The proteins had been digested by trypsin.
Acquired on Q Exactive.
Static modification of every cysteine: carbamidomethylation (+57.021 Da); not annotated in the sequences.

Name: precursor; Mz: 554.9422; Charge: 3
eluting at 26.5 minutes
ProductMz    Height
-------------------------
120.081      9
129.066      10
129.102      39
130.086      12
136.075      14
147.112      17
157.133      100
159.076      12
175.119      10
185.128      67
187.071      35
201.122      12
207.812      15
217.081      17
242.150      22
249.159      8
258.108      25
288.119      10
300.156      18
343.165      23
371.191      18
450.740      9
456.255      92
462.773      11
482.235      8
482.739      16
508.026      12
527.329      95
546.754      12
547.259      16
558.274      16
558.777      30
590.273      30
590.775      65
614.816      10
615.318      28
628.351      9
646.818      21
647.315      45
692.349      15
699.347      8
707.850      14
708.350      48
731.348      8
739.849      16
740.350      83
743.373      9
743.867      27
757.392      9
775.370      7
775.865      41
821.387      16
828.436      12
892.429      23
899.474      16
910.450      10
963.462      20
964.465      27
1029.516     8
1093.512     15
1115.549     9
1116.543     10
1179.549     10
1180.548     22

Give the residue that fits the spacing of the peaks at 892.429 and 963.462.
The residue matching the gap of 71.033 is alanine (A), residue mass 71.037.

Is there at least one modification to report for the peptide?
Yes. To be listed: oxidation on M16.

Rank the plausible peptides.
LAGELSEAAEGRGGAM(+15.99)K
Confidence: secure

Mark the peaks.
y1-H2O = 129.102, y1-NH3 = 130.086, y1 = 147.112, a2 = 157.133, b2 = 185.128, b3 = 242.150, int. AGE = 258.108, int. SEA = 288.119, int. GEL = 300.156, b4 = 371.191, y10(2+) = 482.235, y11(2+) = 546.754, y12-CH4SO(2+) = 558.274, y12(2+) = 590.273, y13-CH4SO(2+) = 614.816, y7-CH4SO = 628.351, y13(2+) = 646.818, y7 = 692.349, y15-CH4SO(2+) = 707.850, y15(2+) = 739.849, y8-CH4SO = 757.392, y16(2+) = 775.370, y8 = 821.387, y9-CH4SO = 828.436, y9 = 892.429, y10-CH4SO = 899.474, y10 = 963.462, y12 = 1179.549

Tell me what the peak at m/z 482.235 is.
m/z 482.235, ion y10(2+), the last 10 residues (AAEGRGGAMK), charge 2+.